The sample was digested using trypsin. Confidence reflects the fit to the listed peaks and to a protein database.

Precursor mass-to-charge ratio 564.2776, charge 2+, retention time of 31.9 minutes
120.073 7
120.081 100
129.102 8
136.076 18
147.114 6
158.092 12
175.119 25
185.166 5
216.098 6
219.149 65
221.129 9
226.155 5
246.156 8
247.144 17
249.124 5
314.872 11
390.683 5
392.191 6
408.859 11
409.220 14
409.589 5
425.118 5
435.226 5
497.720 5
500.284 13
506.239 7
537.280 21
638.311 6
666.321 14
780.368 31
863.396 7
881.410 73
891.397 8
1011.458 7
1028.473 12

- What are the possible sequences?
  VFTNEQYAR
ID confidence: firm
Alternative assignments: none

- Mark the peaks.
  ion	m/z
imm F	120.081
imm Y	136.076
y1-NH3	158.092
y1	175.119
int(TN)	216.098
a2	219.149
int(FT-CO)	221.129
y2	246.156
b2	247.144
int(FT)	249.124
y6^2	390.683
y3-NH3	392.191
y3	409.220
y4	537.280
y5	666.321
y6	780.368
y7-H2O	863.396
y7	881.410
y8-NH3	1011.458
y8	1028.473

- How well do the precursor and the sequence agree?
  The theoretical value, m/z 564.2776, yields a relative error of -0.1 ppm.

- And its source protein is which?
  Uncharacterized protein (PTSG_00811, F2TXJ6, Salpingoeca rosetta), residues 57 to 65.